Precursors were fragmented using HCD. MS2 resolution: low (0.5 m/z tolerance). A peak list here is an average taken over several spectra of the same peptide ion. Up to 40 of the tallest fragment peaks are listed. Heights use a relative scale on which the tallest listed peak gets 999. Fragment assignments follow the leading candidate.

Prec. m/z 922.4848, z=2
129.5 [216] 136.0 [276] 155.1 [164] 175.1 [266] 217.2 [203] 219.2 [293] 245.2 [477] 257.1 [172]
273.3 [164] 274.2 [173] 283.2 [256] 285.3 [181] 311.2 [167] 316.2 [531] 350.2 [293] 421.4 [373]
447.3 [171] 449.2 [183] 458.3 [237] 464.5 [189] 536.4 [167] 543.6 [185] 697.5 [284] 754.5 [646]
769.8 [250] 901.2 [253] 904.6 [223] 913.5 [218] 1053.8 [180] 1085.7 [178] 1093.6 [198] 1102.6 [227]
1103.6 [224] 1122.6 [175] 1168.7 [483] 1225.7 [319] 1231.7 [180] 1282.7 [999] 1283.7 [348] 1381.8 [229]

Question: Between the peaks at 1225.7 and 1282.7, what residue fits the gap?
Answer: A difference of 57.0 is observed; it matches glycine (G), residue mass 57.0.

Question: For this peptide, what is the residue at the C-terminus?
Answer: Lysine [K].

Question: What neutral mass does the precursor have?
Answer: 1842.955 Da, obtained as 2 × (m/z − 1.00728).

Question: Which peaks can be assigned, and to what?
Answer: 543.6 is y_5 | 697.5 is y_7 | 754.5 is y_8 | 536.4 is y_11++ | 1168.7 is y_12 | 1225.7 is y_13 | 1282.7 is y_14 | 1381.8 is y_15 | 245.2 is b_2 | 316.2 is b_3 | 217.2 is a_2 | 913.5 is prec-H2O++ | 1283.7 is y_14 isotope

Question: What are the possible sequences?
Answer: IMAFVGGPSTEGPGPIVSK, probability 99%